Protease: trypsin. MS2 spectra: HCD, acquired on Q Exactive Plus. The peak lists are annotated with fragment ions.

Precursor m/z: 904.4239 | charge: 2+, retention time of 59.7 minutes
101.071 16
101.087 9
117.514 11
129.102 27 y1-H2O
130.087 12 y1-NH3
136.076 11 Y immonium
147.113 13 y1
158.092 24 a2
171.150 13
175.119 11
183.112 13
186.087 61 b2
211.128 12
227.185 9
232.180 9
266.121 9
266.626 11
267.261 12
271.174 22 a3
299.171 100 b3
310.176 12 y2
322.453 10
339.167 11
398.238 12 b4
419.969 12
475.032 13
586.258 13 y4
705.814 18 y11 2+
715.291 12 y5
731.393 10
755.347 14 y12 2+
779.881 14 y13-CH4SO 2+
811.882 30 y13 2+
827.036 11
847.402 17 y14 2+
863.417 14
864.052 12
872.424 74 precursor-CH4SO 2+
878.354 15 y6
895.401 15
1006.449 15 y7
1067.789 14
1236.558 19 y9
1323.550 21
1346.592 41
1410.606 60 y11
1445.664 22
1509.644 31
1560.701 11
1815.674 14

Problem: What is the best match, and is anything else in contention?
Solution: NALVSSTEKYEEM[+15.9949]YK [99%]

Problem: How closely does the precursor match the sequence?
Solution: Taking 904.4246 as the calculated m/z, the error equals -0.7 ppm.

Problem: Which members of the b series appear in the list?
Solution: b2, b3 and b4.

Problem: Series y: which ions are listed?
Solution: y1, y2, y4, y5, y6, y7, y9, y11, y12, y13 and y14.